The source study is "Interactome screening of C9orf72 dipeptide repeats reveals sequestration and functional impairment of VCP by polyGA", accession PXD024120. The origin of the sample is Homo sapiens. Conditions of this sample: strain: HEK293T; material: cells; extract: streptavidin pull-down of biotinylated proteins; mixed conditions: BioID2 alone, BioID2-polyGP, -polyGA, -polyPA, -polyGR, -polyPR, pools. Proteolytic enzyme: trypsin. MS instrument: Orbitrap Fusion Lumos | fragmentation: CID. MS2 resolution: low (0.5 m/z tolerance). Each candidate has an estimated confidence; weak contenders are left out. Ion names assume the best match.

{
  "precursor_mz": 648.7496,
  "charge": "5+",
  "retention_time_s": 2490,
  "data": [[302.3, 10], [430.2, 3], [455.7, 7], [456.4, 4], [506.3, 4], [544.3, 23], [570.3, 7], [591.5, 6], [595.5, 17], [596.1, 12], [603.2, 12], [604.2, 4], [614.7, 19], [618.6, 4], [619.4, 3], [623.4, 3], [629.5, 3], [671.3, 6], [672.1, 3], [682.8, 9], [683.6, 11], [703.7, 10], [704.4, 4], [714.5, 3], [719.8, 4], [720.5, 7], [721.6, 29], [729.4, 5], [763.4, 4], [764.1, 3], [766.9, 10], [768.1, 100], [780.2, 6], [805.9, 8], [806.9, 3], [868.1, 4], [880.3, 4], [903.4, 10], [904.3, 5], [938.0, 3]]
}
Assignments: 506.3: y4, 603.2: y5 +P, 302.3: y5^2, 682.8: y10^2, 766.9: y12^2 +PA, 595.5: y15^3 +PGP, 430.2: b4, 903.4: b8, 805.9: b15^2, 604.2: y5 isotope, 904.3: b8 isotope
Rank 1: TAWAETSRPPETEPGPPAPK[+229.1629]PPLPPPHR - fairly confident, 90%
Molecular formula: C145[13C]4H228N39[15N]O41
Monoisotopic mass: 3238.7090 Da
Precursor mass error: +0.8 ppm
Bond coverage: 8 of 27
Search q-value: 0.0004
Protein: Protein PRRC2A (PRRC2A, P48634)
Protein positions: 390-417
Order taken from the database: T1-A4, E5-R8, P9-E13, P14-G15, P17-A18, P19-L23, P25-R28